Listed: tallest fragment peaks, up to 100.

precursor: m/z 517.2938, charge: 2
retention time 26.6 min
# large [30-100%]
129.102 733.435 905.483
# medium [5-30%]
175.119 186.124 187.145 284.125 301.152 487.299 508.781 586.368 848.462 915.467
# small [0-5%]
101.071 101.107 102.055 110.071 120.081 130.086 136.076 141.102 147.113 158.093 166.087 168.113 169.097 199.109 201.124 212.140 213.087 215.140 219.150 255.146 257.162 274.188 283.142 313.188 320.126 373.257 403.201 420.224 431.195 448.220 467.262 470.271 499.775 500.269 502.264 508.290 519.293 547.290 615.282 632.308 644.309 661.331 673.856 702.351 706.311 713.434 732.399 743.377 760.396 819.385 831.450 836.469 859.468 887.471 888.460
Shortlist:
#1 KGDFINAIR (99%)
Modifications: none | Cleavages seen: 5 of 8 | Precursor neutral mass: 1032.573 Da
Marked peaks: [(101.107, "a1"), (120.081, "imm(F)"), (158.093, "y1-NH3"), (168.113, "b2-H2O"), (169.097, "b2-NH3"), (175.119, "y1"), (186.124, "b2"), (283.142, "b3-H2O"), (284.125, "b3-NH3"), (301.152, "b3"), (320.126, "internal GDF"), (420.224, "a4"), (431.195, "b4-NH3"), (448.220, "b4"), (508.290, "p-H2O++"), (508.781, "p-NH3++"), (586.368, "y5"), (733.435, "y6"), (848.462, "y7"), (859.468, "b8"), (887.471, "y8-H2O"), (888.460, "y8-NH3"), (905.483, "y8")]

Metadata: For digestion, trypsin was used. MS/MS acquired on Orbitrap Fusion Lumos.